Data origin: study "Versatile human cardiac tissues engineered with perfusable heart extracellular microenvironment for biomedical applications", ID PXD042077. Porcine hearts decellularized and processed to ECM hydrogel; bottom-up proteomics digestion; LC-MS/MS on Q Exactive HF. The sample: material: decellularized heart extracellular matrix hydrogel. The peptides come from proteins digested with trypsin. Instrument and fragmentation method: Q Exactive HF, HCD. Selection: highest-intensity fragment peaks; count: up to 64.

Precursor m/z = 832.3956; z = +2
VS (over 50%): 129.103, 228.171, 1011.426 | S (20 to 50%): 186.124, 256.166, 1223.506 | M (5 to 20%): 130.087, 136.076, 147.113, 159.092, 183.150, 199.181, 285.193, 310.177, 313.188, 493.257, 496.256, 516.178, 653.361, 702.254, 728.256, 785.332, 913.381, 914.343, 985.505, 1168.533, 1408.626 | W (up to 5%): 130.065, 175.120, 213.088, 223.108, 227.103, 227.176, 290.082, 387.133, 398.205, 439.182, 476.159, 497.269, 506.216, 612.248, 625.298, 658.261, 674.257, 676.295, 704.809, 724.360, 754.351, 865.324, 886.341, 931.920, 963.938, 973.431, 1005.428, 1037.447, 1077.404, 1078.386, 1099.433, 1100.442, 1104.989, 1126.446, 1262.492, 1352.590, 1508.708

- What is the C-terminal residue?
  Lysine (K)

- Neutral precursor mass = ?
  1662.777 Da, obtained as 2 × (m/z − 1.00728).

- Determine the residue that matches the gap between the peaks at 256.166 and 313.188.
  The difference is 57.022, which corresponds to glycine (G), residue mass 57.021.

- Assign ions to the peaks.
  a1: 129.103
y1-NH3: 130.087
imm. Y: 136.076
y1: 147.113
imm. W: 159.092
int(GK): 186.124
int(PD): 213.088
int(PE): 227.103
a2: 228.171
b2: 256.166
a3: 285.193
int(EC(cam)): 290.082
y2: 310.177
b3: 313.188
int(PEC(cam)): 387.133
int(GKPD): 398.205
int(PDPE): 439.182
int(C(cam)EW): 476.159
y3: 496.256
y7++: 506.216
int(PEC(cam)E): 516.178
y4: 625.298
b6: 653.361
int(PEC(cam)EW): 702.254
y11++: 704.809
int(PDPEC(cam)E): 728.256
y12++: 754.351
y5: 785.332
int(PEC(cam)EWY): 865.324
y7: 1011.426
y8: 1126.446
b10: 1168.533
y9: 1223.506
y11: 1408.626

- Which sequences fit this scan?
  (cam)-VVGKPDPEC(cam)EWYK
Conf.: 0.85

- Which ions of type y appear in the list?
  y1, y2, y3, y4, y5, y7, y8, y9, y11 and y12.

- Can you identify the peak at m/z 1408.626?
  The annotation at m/z 1408.626 is y11, which stands for the last 11 residues (GKPDPECEWYK), charge 1+.